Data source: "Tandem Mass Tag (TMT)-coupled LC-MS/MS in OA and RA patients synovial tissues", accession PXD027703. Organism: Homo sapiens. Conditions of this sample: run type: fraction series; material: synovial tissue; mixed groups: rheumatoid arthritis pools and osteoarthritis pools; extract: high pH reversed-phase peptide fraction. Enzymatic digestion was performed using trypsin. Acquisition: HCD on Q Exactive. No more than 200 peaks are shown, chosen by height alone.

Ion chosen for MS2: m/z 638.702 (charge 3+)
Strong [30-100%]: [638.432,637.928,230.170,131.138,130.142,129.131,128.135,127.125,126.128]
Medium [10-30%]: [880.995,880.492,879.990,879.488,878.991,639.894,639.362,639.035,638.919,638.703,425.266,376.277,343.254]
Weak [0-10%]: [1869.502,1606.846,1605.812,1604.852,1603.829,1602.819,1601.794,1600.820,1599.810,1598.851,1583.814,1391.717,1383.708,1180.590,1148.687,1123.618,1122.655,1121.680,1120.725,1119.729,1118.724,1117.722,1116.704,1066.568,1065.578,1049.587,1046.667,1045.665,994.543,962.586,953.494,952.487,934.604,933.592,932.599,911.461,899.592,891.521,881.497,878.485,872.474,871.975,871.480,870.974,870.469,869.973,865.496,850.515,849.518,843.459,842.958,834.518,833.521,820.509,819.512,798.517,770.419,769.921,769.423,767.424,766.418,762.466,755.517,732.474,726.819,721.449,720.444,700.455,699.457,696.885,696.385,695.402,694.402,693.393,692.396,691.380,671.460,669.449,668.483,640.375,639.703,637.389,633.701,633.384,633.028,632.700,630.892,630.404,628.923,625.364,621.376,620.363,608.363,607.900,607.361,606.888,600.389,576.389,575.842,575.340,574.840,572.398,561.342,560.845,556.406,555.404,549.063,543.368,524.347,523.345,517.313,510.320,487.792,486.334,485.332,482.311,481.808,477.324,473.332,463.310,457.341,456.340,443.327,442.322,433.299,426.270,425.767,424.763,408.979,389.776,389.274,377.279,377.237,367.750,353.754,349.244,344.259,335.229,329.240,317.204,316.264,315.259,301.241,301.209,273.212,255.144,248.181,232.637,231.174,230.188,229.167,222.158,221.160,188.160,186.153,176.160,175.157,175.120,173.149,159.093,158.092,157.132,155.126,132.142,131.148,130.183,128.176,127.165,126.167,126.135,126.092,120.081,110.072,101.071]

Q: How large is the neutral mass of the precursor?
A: 1913.084 Da; that is (m/z − 1.00728) times 3.

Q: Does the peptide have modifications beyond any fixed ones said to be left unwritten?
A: Yes. Reportable: a TMT 6/10/11-plex tag on the N-terminus, a TMT 6/10/11-plex tag on K2 and a TMT 6/10/11-plex tag on K10.

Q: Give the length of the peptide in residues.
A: Residue count: 10.

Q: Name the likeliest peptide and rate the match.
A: [TMT6plex]-FK[TMT6plex]DLGEENFK[TMT6plex] (99%)

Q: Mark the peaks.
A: 120.081 immonium F, 126.128 tag reporter, 126.135 tag reporter, 127.125 tag reporter, 128.135 tag reporter, 129.131 tag reporter, 130.142 tag reporter, 131.138 tag reporter, 131.148 tag reporter, 132.142 tag reporter isotope, 230.170 tag ion, 231.174 tag ion isotope, 349.244 a1, 367.750 b2^2, 376.277 y1, 377.237 b1, 377.279 y1 isotope, 425.266 b3^2, 425.767 b3^2 isotope, 426.270 b3^2 2nd isotope, 481.808 b4^2, 482.311 b4^2 isotope, 510.320 b5^2, 523.345 y2, 524.347 y2 isotope, 574.840 b6^2, 575.340 b6^2 isotope, 575.842 b6^2 2nd isotope, 620.363 y3-NH3, 632.700 precursor-H2O^3, 633.028 precursor-NH3^3, 638.703 precursor^3, 639.035 precursor^3 isotope, 696.385 b8^2, 696.885 b8^2 isotope, 766.418 y4, 767.424 y4 isotope, 769.423 y9^2, 769.921 b9^2, 849.518 b3, 850.515 b3 isotope, 952.487 y6, 953.494 y6 isotope, 1065.578 y7, 1148.687 b6, 1180.590 y8
Probably mixed in: [TMT6plex]-ILSGVVTK[TMT6plex] (2+, m/z 637.93): 456.340 b2, 477.324 y2, 543.368 b3, 576.389 y3, 600.389 b4, 699.457 b5, 819.512 y6, 932.599 y7